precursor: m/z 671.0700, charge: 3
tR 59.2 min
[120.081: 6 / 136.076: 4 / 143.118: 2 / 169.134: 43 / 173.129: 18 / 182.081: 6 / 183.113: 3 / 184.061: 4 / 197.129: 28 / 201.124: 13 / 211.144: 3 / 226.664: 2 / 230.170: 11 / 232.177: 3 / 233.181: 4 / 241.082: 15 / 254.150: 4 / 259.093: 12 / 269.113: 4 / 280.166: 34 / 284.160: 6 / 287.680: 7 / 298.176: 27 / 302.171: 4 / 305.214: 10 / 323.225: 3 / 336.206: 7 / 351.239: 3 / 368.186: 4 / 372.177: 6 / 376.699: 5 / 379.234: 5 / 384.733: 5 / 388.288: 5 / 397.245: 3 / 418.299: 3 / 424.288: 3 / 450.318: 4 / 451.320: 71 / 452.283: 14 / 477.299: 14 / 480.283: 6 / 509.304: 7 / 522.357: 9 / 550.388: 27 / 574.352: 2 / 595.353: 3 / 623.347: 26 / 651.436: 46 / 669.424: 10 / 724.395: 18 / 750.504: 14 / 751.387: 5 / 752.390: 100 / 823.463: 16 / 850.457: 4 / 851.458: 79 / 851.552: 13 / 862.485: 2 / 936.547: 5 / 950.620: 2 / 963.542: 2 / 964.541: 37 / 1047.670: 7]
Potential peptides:
* (+304.21)-FGNEVIPVTVTVK(+304.21): 0.99
Calculated monoisotopic mass: 2010.2011 Da | Explained intensity: 79% | Cleavages seen: 12 of 12 | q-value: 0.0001 | Organism: Homo sapiens | Order taken from the database: none
Marked peaks:
[120.081: 6 "F immonium" / 136.076: 4 "none" / 143.118: 2 "none" / 169.134: 43 "int PV-28" / 173.129: 18 "int VT-28" / 182.081: 6 "none" / 183.113: 3 "int VT-18" / 184.061: 4 "none" / 197.129: 28 "int PV" / 201.124: 13 "int VT" / 211.144: 3 "int IP" / 226.664: 2 "none" / 230.170: 11 "none" / 232.177: 3 "none" / 233.181: 4 "none" / 241.082: 15 "none" / 254.150: 4 "none" / 259.093: 12 "none" / 269.113: 4 "none" / 280.166: 34 "int PVT-18" / 284.160: 6 "int TVT-18" / 287.680: 7 "none" / 298.176: 27 "int PVT" / 302.171: 4 "int TVT" / 305.214: 10 "intact tag" / 323.225: 3 "none" / 336.206: 7 "none" / 351.239: 3 "none" / 368.186: 4 "none" / 372.177: 6 "none" / 376.699: 5 "none" / 379.234: 5 "none" / 384.733: 5 "none" / 388.288: 5 "none" / 397.245: 3 "int PVTV" / 418.299: 3 "none" / 424.288: 3 "a1" / 450.318: 4 "none" / 451.320: 71 "y1" / 452.283: 14 "b1" / 477.299: 14 "none" / 480.283: 6 "none" / 509.304: 7 "b2" / 522.357: 9 "none" / 550.388: 27 "y2" / 574.352: 2 "none" / 595.353: 3 "a3" / 623.347: 26 "b3" / 651.436: 46 "y3" / 669.424: 10 "none" / 724.395: 18 "a4" / 750.504: 14 "y4" / 751.387: 5 "none" / 752.390: 100 "b4" / 823.463: 16 "a5" / 850.457: 4 "none" / 851.458: 79 "b5" / 851.552: 13 "y5" / 862.485: 2 "none" / 936.547: 5 "a6" / 950.620: 2 "y6" / 963.542: 2 "none" / 964.541: 37 "b6" / 1047.670: 7 "y7"]

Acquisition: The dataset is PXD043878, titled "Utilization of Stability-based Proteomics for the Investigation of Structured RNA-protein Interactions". Material from Homo sapiens was analysed. Sample conditions: strain: LNCaP; material: nuclear lysate. The protease here was trypsin. The spectra come from Orbitrap Exploris 480, and fragmentation was by HCD.